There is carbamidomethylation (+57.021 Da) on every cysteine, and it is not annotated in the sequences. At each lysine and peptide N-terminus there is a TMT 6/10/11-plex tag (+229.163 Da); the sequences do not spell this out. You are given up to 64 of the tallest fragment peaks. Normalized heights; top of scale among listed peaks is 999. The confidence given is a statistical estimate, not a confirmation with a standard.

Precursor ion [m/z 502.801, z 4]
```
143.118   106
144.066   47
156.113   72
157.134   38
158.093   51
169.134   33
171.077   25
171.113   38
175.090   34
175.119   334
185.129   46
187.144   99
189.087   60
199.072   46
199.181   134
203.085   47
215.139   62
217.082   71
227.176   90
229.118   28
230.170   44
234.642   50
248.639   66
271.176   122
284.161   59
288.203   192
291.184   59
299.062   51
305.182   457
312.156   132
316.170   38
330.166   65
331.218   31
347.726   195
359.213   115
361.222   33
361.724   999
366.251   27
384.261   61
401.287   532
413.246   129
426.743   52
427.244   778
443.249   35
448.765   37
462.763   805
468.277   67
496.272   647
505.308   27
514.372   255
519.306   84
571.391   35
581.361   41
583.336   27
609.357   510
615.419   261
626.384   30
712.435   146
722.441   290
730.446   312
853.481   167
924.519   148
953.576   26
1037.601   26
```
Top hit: EHLLMALAGIDTLLIR
Probability: 99%
Calculated monoisotopic mass: 2007.1754 Da | Intensity explained: 90%
Identified fragments: 143.118 [internal GI-28], 157.134 [internal AL-28], 158.093 [y1-17], 171.113 [internal GI], 175.090 [internal MA-28], 175.119 [y1], 185.129 [internal AL], 187.144 [internal TL-28], 189.087 [internal DT-28], 199.072 [internal DT-18], 199.181 [internal LL-28], 203.085 [internal MA], 215.139 [internal TL], 217.082 [internal DT], 227.176 [internal LL], 229.118 [internal ID], 230.170 [whole tag], 248.639 [b2^2], 271.176 [y2-17], 288.203 [y2], 305.182 [b3^2], 312.156 [internal IDT-18], 316.170 [internal LMA], 330.166 [internal IDT], 331.218 [a1], 359.213 [b1], 361.724 [b4^2], 384.261 [y3-17], 401.287 [y3], 427.244 [b5^2], 443.249 [internal IDTL], 462.763 [b6^2], 468.277 [a2], 496.272 [b2], 514.372 [y4], 519.306 [b7^2], 581.361 [a3], 583.336 [b9^2], 609.357 [b3], 615.419 [y5], 712.435 [y6-18], 722.441 [b4], 730.446 [y6], 853.481 [b5], 924.519 [b6], 953.576 [y9-18], 1037.601 [b7]

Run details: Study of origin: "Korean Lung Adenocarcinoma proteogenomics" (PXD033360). Sampled organism(s): Homo sapiens. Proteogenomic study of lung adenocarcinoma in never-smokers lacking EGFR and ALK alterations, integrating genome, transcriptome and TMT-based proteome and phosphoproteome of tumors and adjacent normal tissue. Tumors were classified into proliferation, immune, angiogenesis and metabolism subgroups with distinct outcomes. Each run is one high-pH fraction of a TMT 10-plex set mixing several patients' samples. Cryo-pulverized tissue lysed in 8 M urea, reduced, alkylated, LysC/trypsin digested, TMT 10-plex labelled, high-pH reversed-phase fractionated (24 fractions), nanoLC C18 50 cm, 180 min gradient, Q Exactive DDA HCD. Conditions of this sample: material: lung tissue; clinical group: never-smoker lung adenocarcinoma without EGFR or ALK alteration; extract: tryptic peptides, high-pH reversed-phase fraction, global proteome; fraction: 2. Protease: trypsin. Which instrument and fragmentation? Q Exactive and HCD.